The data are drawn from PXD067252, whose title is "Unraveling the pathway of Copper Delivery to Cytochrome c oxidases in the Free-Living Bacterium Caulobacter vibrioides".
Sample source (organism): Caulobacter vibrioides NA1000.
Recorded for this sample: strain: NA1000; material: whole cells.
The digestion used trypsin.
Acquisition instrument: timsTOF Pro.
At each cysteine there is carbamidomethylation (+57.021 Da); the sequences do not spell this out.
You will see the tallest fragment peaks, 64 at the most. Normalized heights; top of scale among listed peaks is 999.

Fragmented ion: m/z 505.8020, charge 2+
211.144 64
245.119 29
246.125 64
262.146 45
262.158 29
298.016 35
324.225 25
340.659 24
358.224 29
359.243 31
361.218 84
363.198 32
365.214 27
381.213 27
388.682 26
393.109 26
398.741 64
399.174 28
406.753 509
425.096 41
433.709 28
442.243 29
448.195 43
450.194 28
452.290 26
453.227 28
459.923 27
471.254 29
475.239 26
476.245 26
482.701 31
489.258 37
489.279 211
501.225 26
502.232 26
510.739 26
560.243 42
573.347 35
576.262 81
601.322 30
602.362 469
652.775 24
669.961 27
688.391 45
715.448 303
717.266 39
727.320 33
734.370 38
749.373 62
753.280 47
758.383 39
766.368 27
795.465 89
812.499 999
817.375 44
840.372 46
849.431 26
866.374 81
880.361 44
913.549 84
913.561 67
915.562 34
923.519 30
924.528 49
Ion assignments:
812.499: y7+
406.753: y7++
602.362: y5+
715.448: y6+
489.279: y4+
795.465: y7-NH3+
361.218: y3+
913.549: y8+
211.144: internal-PL
262.146: y2+
358.224: y6++
452.290: internal-PLIQ
324.225: internal-PLI
Peptide call: PTPLIQVSR
Reliability: firm
Lower-ranked matches: none close
Modified residues: none | Monoisotopic mass: 1009.5920 Da | Bonds covered: 7 of 8 | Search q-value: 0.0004 | From protein: TonB-dependent outer membrane receptor ChvT (chvT, A0A0H3CCA6) | Residues: 59-67 | Observed mass: 1009.589 Da | Order taken from the database: S8-R9